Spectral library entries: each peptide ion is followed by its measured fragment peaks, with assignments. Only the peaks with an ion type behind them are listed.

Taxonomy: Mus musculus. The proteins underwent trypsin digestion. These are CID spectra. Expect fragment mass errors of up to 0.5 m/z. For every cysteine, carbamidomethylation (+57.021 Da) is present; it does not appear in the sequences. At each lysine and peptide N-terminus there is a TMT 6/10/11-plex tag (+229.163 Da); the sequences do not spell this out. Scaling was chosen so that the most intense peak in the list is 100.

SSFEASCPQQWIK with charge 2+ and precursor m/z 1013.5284
998.5(100) = b7
1028.6(99) = y6
680.3(90) = b4
376.3(90) = y1
999.5(70) = b7 M+1
751.3(62) = b5
675.4(51) = y3
681.3(43) = b4 M+1
821.4(38) = b6-NH3
489.4(38) = y2
Conf.: 99%